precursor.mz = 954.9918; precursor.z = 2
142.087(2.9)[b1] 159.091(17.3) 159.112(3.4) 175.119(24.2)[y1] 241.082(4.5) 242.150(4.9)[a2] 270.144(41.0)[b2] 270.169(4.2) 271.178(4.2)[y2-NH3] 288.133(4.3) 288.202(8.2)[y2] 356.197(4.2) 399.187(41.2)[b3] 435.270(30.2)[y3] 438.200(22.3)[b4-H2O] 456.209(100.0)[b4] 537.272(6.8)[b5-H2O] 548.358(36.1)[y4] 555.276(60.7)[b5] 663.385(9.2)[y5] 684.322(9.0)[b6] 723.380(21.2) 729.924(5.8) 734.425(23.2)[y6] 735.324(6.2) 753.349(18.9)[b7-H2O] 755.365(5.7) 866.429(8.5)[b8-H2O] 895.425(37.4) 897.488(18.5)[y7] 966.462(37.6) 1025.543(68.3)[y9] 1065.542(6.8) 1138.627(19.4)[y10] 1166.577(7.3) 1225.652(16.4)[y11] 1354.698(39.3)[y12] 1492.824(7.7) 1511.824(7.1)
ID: (+27.99)-IQEGVESLAGYADIFLR
Assignment confidence: probable
Mods: formylation on the N-terminus
Formula: C86H133N21O28
Intensity explained: 77%
Backbone bonds with an ion: 15 of 16
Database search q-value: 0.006
Protein's organism: Homo sapiens
Neutral mass: 1907.969 Da
Order not fixed by the main ion series: A9-G10

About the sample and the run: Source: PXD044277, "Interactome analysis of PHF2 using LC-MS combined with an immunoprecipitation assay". The biological material was derived from Homo sapiens. Peptides were produced with trypsin as the protease. Acquisition: HCD on Q Exactive.